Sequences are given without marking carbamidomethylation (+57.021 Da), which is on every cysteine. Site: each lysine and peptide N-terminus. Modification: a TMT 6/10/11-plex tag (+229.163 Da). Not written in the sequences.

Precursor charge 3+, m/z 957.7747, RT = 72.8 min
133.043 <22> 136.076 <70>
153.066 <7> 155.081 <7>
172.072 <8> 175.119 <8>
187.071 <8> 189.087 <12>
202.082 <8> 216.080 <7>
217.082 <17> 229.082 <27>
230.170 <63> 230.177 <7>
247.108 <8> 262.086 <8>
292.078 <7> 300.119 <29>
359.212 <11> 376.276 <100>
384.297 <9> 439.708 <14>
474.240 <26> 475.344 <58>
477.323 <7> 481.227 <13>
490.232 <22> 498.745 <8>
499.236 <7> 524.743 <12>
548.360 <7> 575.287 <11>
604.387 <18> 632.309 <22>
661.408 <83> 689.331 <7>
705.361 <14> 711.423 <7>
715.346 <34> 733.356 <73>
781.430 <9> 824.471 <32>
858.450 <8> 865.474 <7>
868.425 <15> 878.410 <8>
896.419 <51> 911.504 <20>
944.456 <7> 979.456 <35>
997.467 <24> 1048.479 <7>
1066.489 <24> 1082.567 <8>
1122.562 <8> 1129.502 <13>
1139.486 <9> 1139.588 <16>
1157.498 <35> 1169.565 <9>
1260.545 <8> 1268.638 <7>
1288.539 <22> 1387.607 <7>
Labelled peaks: 376.276: y1 | 475.344: y2 | 604.387: y3 | 661.408: y4 | 824.471: y5 | 911.504: y6 | 1082.567: y8 | 1139.588: y9 | 1268.638: y10 | 359.212: b1 | 474.240: b2 | 575.287: b3 | 632.309: b4 | 733.356: b5 | 896.419: b6 | 997.467: b7 | 1157.498: b8 | 1288.539: b9 | 1387.607: b10 | 1122.562: y9-NH3 | 715.346: b5-H2O | 878.410: b6-H2O | 979.456: b7-H2O | 1139.486: b8-H2O | 705.361: a5 | 868.425: a6 | 1129.502: a8 | 1260.545: a9 | 172.072: int. GN | 187.071: int. EG | 189.087: int. DT-CO | 202.082: int. NS | 217.082: int. DT | 262.086: int. TC | 292.078: int. CM | 133.043: imm C(cam) | 136.076: imm Y | 230.170: cleaved tag
First choice: EDTGTYTCMVSEEGGNSYGEVK (confidence 99%)
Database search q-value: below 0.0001; Organism: Homo sapiens; Precursor neutral mass: 2870.302 Da

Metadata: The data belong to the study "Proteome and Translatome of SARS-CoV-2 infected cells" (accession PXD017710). Sample: Homo sapiens. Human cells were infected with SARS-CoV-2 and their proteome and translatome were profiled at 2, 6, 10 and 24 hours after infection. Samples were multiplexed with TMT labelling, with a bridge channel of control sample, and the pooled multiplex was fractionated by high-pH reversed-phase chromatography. Experimental condition: run type: fraction series; material: cells; fraction: 2. Digestion: trypsin. The spectra come from Q Exactive HF, and fragmentation was by HCD.